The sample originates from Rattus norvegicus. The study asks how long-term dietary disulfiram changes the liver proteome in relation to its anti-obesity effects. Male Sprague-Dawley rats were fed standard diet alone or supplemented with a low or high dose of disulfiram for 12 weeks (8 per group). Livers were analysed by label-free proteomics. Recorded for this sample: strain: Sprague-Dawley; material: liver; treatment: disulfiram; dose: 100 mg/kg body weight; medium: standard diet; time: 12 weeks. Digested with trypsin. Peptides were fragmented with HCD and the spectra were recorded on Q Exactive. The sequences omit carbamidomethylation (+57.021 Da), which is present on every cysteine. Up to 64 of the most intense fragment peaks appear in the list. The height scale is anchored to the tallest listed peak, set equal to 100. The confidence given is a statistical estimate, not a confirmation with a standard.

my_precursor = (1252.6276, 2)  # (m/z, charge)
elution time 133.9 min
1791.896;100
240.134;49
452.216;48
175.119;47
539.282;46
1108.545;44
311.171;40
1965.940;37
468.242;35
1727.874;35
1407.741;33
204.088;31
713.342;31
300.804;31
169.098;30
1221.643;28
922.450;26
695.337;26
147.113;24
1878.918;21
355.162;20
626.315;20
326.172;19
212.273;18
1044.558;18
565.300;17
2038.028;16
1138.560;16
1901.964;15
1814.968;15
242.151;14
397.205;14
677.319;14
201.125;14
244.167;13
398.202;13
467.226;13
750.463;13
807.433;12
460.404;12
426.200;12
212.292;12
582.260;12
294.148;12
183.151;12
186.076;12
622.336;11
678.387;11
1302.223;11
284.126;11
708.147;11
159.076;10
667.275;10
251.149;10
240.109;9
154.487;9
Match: LDPAAASSPTGESVISVDELISAM[Oxidation]K
Match confidence: 0.99
Mods: oxidation on M24 | Molecular formula: C106H178N26O41S | Calculated monoisotopic mass: 2503.2364 Da | Error: +1.7 ppm | Matched intensity: 67% | Bonds covered: 17 of 24 | Protein's organism: Rattus norvegicus | Measured neutral mass: 2503.241 Da | Residues whose order the peaks leave open: L1-D2, P9-E12, S13-V14, S16-V17, S22-A23
Peaks accounted for:
1791.896;100 "y17"
240.134;49 "internal PAA"
452.216;48 "y4"
175.119;47 "unknown"
539.282;46 "b6"
1108.545;44 "y10"
311.171;40 "internal PAAA"
1965.940;37 "y19"
468.242;35 "b5"
1727.874;35 "unknown"
1407.741;33 "y13"
204.088;31 "unknown"
713.342;31 "b8"
300.804;31 "unknown"
169.098;30 "internal PA"
1221.643;28 "y11"
922.450;26 "y8"
695.337;26 "b8-18"
147.113;24 "y1"
1878.918;21 "y18"
355.162;20 "internal DPAA"
626.315;20 "b7"
326.172;19 "b3"
212.273;18 "unknown"
1044.558;18 "y10-64"
565.300;17 "y5"
2038.028;16 "unknown"
1138.560;16 "y23^2"
1901.964;15 "y19-64"
1814.968;15 "unknown"
242.151;14 "unknown"
397.205;14 "b4"
677.319;14 "unknown"
201.125;14 "a2"
244.167;13 "unknown"
398.202;13 "internal PAAAS"
467.226;13 "unknown"
750.463;13 "unknown"
807.433;12 "y7"
460.404;12 "unknown"
426.200;12 "unknown"
212.292;12 "unknown"
582.260;12 "unknown"
294.148;12 "y2"
183.151;12 "unknown"
186.076;12 "unknown"
622.336;11 "unknown"
678.387;11 "y6"
1302.223;11 "unknown"
284.126;11 "unknown"
708.147;11 "unknown"
159.076;10 "internal AS"
667.275;10 "unknown"
251.149;10 "unknown"
240.109;9 "unknown"
154.487;9 "unknown"